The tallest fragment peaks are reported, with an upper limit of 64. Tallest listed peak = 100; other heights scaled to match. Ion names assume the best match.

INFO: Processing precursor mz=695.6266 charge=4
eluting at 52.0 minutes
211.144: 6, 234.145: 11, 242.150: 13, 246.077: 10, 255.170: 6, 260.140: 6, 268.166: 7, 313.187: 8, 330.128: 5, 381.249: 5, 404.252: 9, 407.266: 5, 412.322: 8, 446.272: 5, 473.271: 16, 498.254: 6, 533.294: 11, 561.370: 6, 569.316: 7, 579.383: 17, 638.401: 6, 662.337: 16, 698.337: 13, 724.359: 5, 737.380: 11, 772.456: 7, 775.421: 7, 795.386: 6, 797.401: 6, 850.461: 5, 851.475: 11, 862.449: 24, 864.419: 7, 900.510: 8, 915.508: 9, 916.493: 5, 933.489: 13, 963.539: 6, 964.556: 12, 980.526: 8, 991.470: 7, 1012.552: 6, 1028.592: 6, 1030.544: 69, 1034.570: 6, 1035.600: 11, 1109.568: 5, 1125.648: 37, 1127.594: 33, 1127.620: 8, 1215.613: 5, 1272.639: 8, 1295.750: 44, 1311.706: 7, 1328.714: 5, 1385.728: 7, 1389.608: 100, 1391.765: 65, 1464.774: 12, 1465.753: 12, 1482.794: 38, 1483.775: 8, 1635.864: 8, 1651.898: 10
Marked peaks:
y2: 234.15
b2: 268.17
EEA internal: 330.13
b3: 381.25
y4: 404.25
PASLE internal: 498.25
y5: 533.29
PIGTLR internal: 638.40
y6: 662.34
y7: 775.42
y8: 862.45
y9: 933.49
y10: 1030.54
y11: 1127.59
b11: 1295.75
b14-NH3: 1635.86
Sequences that fit:
1) [Carbamidomethyl]-IPIGTLRPYLNWNGPPASLEEAVSK, 0.60

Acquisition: Sampled organism(s): Mus musculus. Sample conditions: strain: C57BL/6; material: knee joint cartilage; health: osteoarthritis (anterior cruciate ligament transection). The peptides result from digestion with trypsin. Mass spectrometer: Q Exactive HF.